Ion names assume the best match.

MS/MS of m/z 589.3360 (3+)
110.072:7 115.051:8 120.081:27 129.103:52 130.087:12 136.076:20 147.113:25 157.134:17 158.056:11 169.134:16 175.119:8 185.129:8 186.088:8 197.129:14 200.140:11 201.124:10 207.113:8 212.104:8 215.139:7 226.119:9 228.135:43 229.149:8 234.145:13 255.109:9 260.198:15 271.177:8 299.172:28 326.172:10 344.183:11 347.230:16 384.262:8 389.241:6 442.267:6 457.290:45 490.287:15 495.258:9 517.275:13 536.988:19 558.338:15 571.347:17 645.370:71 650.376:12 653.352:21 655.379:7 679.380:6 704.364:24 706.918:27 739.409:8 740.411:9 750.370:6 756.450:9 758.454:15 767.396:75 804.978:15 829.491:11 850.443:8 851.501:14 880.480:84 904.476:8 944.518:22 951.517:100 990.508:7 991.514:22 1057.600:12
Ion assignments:
mz,ion
129.103,y(1)-H2O
130.087,y(1)-NH3
147.113,y(1)
226.119,a(2)
229.149,y(4)^2+
457.290,y(4)
536.988,y(15)^3+
558.338,y(5)
645.370,y(6)
650.376,y(12)^2+
706.918,y(13)^2+
756.450,y(14)^2+
758.454,y(7)
804.978,y(15)^2+
829.491,y(8)
944.518,y(9)
1057.600,y(10)
Ranking:
1) [+42.0106]-NPVINKIDAISTPGRK isolated at M+1 65%
2) [+42.0106]-N[+0.9840]PVINKIDAISTPGRK 25%
Neutral mass: 1764.986 Da (M+1 peak)

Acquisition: The sample analysed here came from Borreliella burgdorferi. Conditions of this sample: run type: fraction series; strain: B31-5A4; extract: total proteome, high pH reversed-phase fractionation; fraction: fraction 4.